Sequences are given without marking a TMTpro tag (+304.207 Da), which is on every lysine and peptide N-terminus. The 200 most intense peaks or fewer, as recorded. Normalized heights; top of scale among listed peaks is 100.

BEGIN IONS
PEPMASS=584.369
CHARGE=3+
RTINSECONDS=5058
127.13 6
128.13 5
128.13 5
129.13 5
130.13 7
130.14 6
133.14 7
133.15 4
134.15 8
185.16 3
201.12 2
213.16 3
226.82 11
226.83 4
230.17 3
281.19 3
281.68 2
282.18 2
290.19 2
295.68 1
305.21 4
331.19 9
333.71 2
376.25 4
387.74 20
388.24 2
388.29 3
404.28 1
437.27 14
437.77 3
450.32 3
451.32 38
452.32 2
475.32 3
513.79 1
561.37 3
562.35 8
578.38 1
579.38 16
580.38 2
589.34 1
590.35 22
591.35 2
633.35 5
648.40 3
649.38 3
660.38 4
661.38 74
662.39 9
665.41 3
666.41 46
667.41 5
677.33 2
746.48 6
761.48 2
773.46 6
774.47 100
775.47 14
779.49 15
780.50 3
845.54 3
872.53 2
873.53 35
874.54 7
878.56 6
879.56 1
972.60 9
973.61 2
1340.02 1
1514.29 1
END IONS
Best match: AVDALVVLSQK [high]
PTMs: only the fixed ones; Calculated mass: 1750.0850 Da; Share of listed intensity explained: 83%; Cleavages seen: 10 of 10; Taxon: Bdellovibrio bacteriovorus; Residues the ladder does not order: none
Assigned peaks:
- reporter ion, 127.13
- reporter ion, 128.13
- reporter ion, 128.13
- reporter ion, 129.13
- reporter ion, 130.13
- reporter ion, 130.14
- reporter ion, 133.14
- reporter ion, 133.15
- reporter ion, 134.15
- int. LV-CO, 185.16
- int. LS, 201.12
- int. LV, 213.16
- y(2)-NH3++, 281.68
- y(2)-NH3++ 13C, 282.18
- y(2)++, 290.19
- tag ion, 305.21
- y(3)++, 333.71
- b(1)+, 376.25
- y(1)+, 451.32
- y(1)+ 13C, 452.32
- b(2)+, 475.32
- y(2)-H2O+, 561.37
- a(3)+, 562.35
- y(2)+, 579.38
- y(2)+ 13C, 580.38
- b(3)+, 590.35
- b(3)+ 13C, 591.35
- y(3)-H2O+, 648.40
- y(3)-NH3+, 649.38
- b(4)+, 661.38
- b(4)+ 13C, 662.39
- y(3)+, 666.41
- y(3)+ 13C, 667.41
- a(5)+, 746.48
- y(4)-H2O+, 761.48
- b(5)+, 774.47
- b(5)+ 13C, 775.47
- y(4)+, 779.49
- y(4)+ 13C, 780.50
- a(6)+, 845.54
- b(6)+, 873.53
- b(6)+ 13C, 874.54
- y(5)+, 878.56
- y(5)+ 13C, 879.56
- b(7)+, 972.60
- b(7)+ 13C, 973.61

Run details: Sample organism: Bdellovibrio bacteriovorus HD100. Recorded for this sample: strain: HD100 and K-12 MG1655; material: cell pellet; genotype: wild type; medium: Ca/HEPES buffer. Protease: trypsin. Acquisition was done on Orbitrap Fusion Lumos.